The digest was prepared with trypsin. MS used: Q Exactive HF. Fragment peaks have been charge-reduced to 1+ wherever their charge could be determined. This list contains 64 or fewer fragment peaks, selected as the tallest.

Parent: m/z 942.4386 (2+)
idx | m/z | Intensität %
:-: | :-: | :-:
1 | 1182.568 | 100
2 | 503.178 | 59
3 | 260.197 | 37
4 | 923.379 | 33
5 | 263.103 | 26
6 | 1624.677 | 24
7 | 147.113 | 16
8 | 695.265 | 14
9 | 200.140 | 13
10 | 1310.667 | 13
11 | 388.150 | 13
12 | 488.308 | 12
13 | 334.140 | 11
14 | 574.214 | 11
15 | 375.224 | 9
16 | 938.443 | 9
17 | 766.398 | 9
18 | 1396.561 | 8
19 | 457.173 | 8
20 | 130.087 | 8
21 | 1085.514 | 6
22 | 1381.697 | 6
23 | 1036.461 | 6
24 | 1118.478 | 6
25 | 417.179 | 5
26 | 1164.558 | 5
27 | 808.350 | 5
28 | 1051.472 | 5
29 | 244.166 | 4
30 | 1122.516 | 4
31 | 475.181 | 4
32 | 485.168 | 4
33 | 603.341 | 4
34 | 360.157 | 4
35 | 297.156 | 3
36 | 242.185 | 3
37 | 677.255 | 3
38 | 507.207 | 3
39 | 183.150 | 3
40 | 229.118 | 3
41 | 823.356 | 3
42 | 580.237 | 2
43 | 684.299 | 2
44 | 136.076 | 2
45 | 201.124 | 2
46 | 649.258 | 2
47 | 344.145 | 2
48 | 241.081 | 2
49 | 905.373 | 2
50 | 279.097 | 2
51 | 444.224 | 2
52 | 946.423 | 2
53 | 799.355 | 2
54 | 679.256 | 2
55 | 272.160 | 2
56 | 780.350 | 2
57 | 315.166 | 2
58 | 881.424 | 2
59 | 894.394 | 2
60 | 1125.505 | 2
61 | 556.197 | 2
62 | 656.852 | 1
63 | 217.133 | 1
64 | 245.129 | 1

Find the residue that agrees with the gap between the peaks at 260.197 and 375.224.
Peak-to-peak difference 115.027; matches aspartate (D), residue mass 115.027.

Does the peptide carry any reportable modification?
Yes, specifically cyclisation to pyroglutamate on the N-terminus.

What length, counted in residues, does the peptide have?
16 residues in total.

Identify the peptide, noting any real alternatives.
#1 (pyro)-QEFDAKPFGDYDIDIK, probability 0.99

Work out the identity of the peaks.
147.113 y1, 260.197 y2, 375.224 y3, 488.308 y4, 603.341 y5, 766.398 y6, 881.424 y7, 938.443 y8, 1085.514 y9, 1182.568 y10, 1310.667 y11, 1381.697 y12, 241.081 b2, 388.150 b3, 503.178 b4, 574.214 b5, 799.355 b7, 946.423 b8, 1118.478 b10, 1396.561 b12, 1624.677 b14, 130.087 y1-NH3, 242.185 y2-H2O, 1164.558 y10-H2O, 485.168 b4-H2O, 684.299 b6-H2O, 360.157 a3, 475.181 a4, 200.140 AK internal, 201.124 DI-CO internal, 217.133 PF-CO internal, 229.118 DI internal, 245.129 PF internal, 263.103 FD internal, 279.097 DY internal, 315.166 DAK internal, 334.140 FDA internal, 344.145 DID internal, 417.179 PFGD internal, 507.207 DYDI internal, 580.237 PFGDY internal, 695.265 PFGDYD internal, 136.076 Imm-Y

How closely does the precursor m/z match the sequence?
That is an error of +0.1 ppm, since the calculated m/z is 942.4385.

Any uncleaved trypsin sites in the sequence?
None present.

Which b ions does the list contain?
b2, b3, b4, b5, b7, b8, b10, b12 and b14.